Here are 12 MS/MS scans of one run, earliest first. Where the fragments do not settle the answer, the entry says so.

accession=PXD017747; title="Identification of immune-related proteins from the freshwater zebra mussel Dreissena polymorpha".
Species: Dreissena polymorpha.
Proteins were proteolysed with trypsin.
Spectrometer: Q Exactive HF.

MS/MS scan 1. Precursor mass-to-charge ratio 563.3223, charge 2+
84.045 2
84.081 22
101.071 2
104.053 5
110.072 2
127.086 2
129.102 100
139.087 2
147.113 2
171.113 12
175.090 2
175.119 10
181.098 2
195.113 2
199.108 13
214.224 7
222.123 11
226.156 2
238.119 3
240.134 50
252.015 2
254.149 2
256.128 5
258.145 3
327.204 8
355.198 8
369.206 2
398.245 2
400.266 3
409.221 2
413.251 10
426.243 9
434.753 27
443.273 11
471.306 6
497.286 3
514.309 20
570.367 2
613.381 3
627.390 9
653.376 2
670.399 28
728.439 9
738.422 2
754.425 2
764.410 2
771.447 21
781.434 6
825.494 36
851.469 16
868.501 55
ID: EKPTGVAPK[Carbamyl]R - high
PTMs: carbamylation on K9
Backbone bonds with an ion: 7 of 9
Explained peaks: y8 = 868.501, b2-18 = 240.134, y6 = 670.399, y8^2 = 434.753, imm. K-17 = 84.081, y7 = 771.447, y4 = 514.309, y8-17 = 851.469, int PT = 199.108, int VA = 171.113, y3 = 443.273, y1 = 175.119, y3-17 = 426.243, a3 = 327.204, b3 = 355.198, int PTG = 256.128, b2 = 258.145, int PTG-18 = 238.119, y5 = 613.381, y4-17 = 497.286, y7-17 = 754.425, y6-17 = 653.376, int PT-18 = 181.098, int KP = 226.156, imm. E-18 = 84.045

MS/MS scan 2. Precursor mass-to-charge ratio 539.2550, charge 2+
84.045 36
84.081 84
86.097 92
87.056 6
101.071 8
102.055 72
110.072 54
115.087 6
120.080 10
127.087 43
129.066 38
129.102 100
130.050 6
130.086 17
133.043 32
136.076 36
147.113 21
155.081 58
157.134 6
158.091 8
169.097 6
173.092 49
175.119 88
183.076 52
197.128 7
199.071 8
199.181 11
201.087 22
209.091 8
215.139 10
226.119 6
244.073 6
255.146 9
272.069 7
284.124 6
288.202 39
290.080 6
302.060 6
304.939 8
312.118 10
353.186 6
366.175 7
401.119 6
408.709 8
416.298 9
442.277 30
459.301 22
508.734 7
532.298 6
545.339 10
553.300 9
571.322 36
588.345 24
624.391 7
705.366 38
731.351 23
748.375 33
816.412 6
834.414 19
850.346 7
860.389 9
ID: EAEC[Carbamidomethyl]EK[Carbamyl]LR - high
PTMs: carbamidomethylation on C4 and carbamylation on K6
Backbone bonds with an ion: 6 of 7
Explained peaks: imm. L/I = 86.097, y1 = 175.119, a1 = 102.055, b2-18 = 183.076, a2 = 173.092, y2 = 288.202, imm. E-18 = 84.045, y4-17 = 571.322, y5 = 748.375, imm. C(cam) = 133.043, y3-17 = 442.277, y4 = 588.345, y5-17 = 731.351, y3 = 459.301, b2 = 201.087, b3-18 = 312.118, y6-17 = 860.389, y1-17 = 158.091, y5-17^2 = 366.175, int EC[Carbamidomethyl]-18 = 272.069, int EC[Carbamidomethyl] = 290.080

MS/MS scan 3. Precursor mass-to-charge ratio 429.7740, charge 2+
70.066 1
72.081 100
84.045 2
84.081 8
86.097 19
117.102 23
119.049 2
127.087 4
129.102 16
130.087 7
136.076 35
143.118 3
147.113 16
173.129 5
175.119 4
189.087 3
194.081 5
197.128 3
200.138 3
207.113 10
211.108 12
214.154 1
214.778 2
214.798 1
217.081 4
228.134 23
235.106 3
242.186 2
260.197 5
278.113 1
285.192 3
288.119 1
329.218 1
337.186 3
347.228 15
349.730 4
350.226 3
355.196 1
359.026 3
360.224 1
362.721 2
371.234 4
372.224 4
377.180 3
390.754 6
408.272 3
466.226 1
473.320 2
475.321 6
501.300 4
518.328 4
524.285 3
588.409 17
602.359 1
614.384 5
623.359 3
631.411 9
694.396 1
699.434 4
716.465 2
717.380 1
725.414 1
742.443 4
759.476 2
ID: VQIK[Carbamyl]SIK - high
PTMs: carbamylation on K4
Backbone bonds with an ion: 6 of 6
Explained peaks: imm. V = 72.081, b2 = 228.134, imm. L/I = 86.097, y1 = 147.113, y1-18 = 129.102, y3 = 347.228, b2-17 = 211.108, y5 = 631.411, imm. K-17 = 84.081, y1-17 = 130.087, y5-17 = 614.384, y2 = 260.197, y4 = 518.328, y6-18^2 = 371.234, y4-17 = 501.300, int IK[Carbamyl]S = 372.224, y6-17 = 742.443, a2 = 200.138, int IK[Carbamyl] = 285.192, y2-18 = 242.186, y6 = 759.476, imm. Q-17 = 84.045, y3-18 = 329.218

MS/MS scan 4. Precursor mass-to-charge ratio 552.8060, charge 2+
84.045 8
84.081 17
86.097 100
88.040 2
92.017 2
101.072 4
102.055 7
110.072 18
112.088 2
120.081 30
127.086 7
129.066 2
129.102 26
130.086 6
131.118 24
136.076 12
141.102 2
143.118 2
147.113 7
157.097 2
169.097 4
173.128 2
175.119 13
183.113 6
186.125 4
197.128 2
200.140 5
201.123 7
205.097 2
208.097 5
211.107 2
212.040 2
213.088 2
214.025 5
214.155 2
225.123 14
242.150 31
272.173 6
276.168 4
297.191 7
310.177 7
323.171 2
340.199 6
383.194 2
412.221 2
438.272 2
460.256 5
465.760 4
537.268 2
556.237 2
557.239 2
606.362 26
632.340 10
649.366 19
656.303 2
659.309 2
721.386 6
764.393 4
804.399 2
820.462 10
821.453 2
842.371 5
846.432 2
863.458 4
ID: IQVDPAK[Carbamyl]YK - moderate
Explained peaks: imm. L/I = 86.097, b2 = 242.150, y1-18 = 129.102, y5 = 649.366, imm. K-17 = 84.081, b2-17 = 225.123, imm. Y = 136.076, y5-17 = 632.340, imm. Q-17 = 84.045, y1 = 147.113, y2 = 310.177, int PAK[Carbamyl] = 340.199, y1-17 = 130.086, y7 = 863.458, int PA = 169.097, y6 = 764.393, imm. Q = 101.072, a2 = 214.155, y7-17 = 846.432, imm. D = 88.040, int VDPA = 383.194, int PA-28 = 141.102, int DP = 213.088

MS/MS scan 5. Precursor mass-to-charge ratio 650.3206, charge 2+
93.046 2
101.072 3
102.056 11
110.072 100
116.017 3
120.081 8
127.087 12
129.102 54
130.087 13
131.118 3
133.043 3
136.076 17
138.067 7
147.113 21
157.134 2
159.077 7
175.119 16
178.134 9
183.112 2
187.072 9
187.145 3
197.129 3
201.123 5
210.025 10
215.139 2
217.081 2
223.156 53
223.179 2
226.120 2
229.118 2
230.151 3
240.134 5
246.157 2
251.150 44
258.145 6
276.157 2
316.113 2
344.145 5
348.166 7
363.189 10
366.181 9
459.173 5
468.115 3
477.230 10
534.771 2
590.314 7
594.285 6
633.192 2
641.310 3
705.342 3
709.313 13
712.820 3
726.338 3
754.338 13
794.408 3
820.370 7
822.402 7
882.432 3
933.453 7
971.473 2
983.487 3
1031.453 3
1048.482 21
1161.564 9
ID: HLDLDDLNSEK picked at isotope +1 - very high
PTMs: none
Backbone bonds with an ion: 10 of 10
Explained peaks: imm. H = 110.072, y1-18 = 129.102, a2 = 223.156, b2 = 251.150, y9 = 1048.482, y1 = 147.113, y1-17 = 130.087, b6 = 709.313, imm. E = 102.056, y4 = 477.230, y3 = 363.189, b3 = 366.181, y10 = 1161.564, y5 = 590.314, b3-18 = 348.166, b7 = 822.402, y8 = 933.453, y7 = 820.370, y2-18 = 258.145, b5 = 594.285, int DLDD = 459.173, int DLD = 344.145, int LD-28 = 201.123, a7 = 794.408, y6 = 705.342, y9-17 = 1031.453, int LD = 229.118, y2 = 276.157, int SE = 217.081

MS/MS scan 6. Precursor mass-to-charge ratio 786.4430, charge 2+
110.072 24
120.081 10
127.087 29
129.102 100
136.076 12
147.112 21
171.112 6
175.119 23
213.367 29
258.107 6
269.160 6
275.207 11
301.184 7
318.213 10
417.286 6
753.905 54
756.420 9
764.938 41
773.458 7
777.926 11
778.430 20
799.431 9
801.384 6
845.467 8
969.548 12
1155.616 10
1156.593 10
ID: KANSGLIDAVGEVK[Carbamyl]K - low
Explained peaks: y1-18 = 129.102, y1 = 147.112, precursor-17^2 iso1 = 778.430, b10 = 969.548, precursor-17^2 = 777.926, y2 = 318.213, b12 = 1155.616, b8 = 799.431, y7-17 = 756.420, y2-17 = 301.184, y7 = 773.458, y3 = 417.286

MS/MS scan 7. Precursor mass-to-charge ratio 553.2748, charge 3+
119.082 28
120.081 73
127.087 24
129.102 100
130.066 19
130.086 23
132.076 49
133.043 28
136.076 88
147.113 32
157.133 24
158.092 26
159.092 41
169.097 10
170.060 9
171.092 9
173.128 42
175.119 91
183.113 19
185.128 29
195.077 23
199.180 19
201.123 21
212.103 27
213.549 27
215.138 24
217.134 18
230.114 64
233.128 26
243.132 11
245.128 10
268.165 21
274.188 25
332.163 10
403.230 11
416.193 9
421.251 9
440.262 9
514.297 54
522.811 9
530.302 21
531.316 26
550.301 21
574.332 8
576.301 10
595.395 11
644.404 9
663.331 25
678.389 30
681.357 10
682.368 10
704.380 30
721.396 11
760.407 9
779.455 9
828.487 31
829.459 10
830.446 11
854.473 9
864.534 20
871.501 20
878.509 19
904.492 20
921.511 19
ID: TQWPNC[Carbamidomethyl]PSIK[Carbamyl]EVR - high
PTMs: carbamidomethylation on C6 and carbamylation on K10
Backbone bonds with an ion: 7 of 12
Explained peaks: y1 = 175.119, b2 = 230.114, imm. W = 159.092, imm. C(cam) = 133.043, b2-18 = 212.103, y1-17 = 158.092, y2 = 274.188, y7 = 871.501, y3 = 403.230, b3 = 416.193, y7-17 = 854.473, y4 = 574.332

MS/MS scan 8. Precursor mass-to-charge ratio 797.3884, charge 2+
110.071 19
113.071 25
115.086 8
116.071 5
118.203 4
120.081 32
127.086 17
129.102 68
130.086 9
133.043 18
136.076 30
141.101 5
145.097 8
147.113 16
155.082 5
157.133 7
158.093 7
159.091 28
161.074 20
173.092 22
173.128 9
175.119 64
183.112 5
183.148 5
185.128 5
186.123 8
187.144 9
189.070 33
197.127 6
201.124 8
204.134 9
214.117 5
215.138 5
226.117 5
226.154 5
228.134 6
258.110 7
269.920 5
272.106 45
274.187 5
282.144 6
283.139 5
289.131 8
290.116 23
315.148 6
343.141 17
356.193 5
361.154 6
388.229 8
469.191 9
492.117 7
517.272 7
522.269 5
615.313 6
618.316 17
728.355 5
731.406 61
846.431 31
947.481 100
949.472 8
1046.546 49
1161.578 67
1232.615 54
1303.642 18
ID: GMTAADVTDLTENVR picked at isotope +1 - very high
PTMs: none
Backbone bonds with an ion: 13 of 14
Explained peaks: y8 = 947.481, y10 = 1161.578, y1 = 175.119, y6 = 731.406, y11 = 1232.615, y9 = 1046.546, b3-18 = 272.106, b2 = 189.070, y7 = 846.431, b3 = 290.116, int TA = 173.092, a2 = 161.074, y12 = 1303.642, b4-18 = 343.141, y5 = 618.316, int LT-28 = 187.144, int VT-28 = 173.128, int VT = 201.124, int TA-28 = 145.097, y3 = 388.229, int NV-28 = 186.123, y4 = 517.272, int AAD = 258.110, y1-17 = 158.093, b4 = 361.154, int LT-18 = 197.127, int VT-18 = 183.112, int LT = 215.138, int TA-18 = 155.082, y2 = 274.187, int NV = 214.117

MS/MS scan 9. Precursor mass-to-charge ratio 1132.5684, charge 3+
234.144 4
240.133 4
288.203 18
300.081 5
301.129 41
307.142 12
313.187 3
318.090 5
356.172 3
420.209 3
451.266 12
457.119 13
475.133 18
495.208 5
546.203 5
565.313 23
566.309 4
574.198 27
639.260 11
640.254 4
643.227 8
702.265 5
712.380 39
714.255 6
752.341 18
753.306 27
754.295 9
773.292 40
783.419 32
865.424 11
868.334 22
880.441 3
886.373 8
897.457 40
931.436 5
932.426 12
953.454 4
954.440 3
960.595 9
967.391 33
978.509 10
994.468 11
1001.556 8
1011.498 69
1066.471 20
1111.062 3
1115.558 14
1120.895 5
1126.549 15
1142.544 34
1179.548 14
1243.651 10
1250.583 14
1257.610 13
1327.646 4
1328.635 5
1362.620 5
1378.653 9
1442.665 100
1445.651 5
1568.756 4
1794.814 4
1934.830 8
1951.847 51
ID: QIEKELNDTC[Carbamidomethyl]HDVLDLLDKHLIGSSTGESK picked at isotope +1 - high
PTMs: carbamidomethylation on C10
Backbone bonds with an ion: 8 of 29
Explained peaks: y8 = 752.341, precursor-17^3 = 1126.549, y11 = 1115.558, y9 = 865.424, y10 = 978.509, y12 = 1243.651, y2 = 234.144, b8-17 = 953.454, y24^2 = 1327.646, y28-17^2 = 1568.756, y4 = 420.209

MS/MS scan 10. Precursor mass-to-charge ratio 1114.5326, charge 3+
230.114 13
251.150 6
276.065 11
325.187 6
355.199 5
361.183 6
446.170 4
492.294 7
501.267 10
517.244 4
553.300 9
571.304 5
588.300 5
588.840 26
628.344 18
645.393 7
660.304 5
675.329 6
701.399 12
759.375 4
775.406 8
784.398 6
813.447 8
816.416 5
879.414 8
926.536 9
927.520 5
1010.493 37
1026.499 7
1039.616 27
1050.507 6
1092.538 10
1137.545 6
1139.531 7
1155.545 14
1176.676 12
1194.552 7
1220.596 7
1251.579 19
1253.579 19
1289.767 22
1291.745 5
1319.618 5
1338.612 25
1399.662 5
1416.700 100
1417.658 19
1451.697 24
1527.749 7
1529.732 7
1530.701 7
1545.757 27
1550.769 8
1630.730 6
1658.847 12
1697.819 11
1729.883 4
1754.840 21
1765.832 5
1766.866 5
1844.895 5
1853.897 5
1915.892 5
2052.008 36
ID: GLC[Carbamidomethyl]DVGTITIPVQAHFGSTDDYIGFSSPADAK picked at isotope +2 - high
PTMs: carbamidomethylation on C3
Backbone bonds with an ion: 9 of 31
Explained peaks: b20-18 = 2052.008, b15-17 = 1545.757, y12-17 = 1253.579, y11 = 1155.545, y5 = 501.267, y9 = 879.414, b20-18^2 = 1026.499, y11-18 = 1137.545, y16 = 1630.730, int PVQ = 325.187, y7 = 675.329, b17 = 1766.866, y6 = 588.300, b18 = 1853.897, b4 = 446.170

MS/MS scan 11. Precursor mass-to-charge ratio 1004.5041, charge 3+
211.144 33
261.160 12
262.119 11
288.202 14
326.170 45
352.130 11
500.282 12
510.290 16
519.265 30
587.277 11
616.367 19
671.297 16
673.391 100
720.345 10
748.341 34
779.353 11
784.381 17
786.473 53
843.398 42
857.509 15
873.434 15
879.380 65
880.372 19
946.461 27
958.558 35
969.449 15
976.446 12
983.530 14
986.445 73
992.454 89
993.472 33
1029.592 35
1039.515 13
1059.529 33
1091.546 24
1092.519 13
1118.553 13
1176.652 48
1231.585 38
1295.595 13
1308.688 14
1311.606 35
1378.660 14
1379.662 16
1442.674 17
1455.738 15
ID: SPVTGNDISDPIDFNLM[Oxidation]FATAIGPTGTLK picked at isotope +3 - high
PTMs: oxidation on M17
Backbone bonds with an ion: 11 of 28
Explained peaks: y7 = 673.391, b10 = 986.445, y8 = 786.473, y12 = 1176.652, int DPI = 326.170, y11 = 1029.592, y10 = 958.558, b13 = 1311.606, y6 = 616.367, b8 = 784.381, b7 = 671.297, y9 = 857.509

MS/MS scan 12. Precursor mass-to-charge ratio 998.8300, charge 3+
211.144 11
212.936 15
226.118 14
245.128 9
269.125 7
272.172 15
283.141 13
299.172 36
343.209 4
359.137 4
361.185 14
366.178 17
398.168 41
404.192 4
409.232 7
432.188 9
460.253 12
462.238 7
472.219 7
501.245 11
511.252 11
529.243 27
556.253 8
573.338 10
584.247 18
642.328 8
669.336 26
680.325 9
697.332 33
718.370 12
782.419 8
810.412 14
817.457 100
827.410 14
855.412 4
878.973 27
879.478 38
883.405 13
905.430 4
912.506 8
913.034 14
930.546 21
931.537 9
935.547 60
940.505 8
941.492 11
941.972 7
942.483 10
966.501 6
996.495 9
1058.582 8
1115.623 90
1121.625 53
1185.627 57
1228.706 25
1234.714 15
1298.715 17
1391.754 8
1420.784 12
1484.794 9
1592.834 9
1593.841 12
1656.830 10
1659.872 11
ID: NALYFAC[Carbamidomethyl]FYSPPGNYIGQLPFIVGER picked at isotope +1 - very high
PTMs: carbamidomethylation on C7
Backbone bonds with an ion: 13 of 25
Explained peaks: y7 = 817.457, y10 = 1115.623, y16^2 iso1 = 879.478, b3 = 299.172, y16^2 = 878.973, int PPGNY = 529.243, y11 = 1228.706, y8 = 930.546, int PPGN = 366.178, y3 = 361.185, y4 = 460.253, y15 = 1659.872, y5 = 573.338, int PGNY = 432.188, int PPGNYI = 642.328, y12 = 1391.754, y9 = 1058.582, b4 = 462.238, int PGN = 269.125, y7^2 = 409.232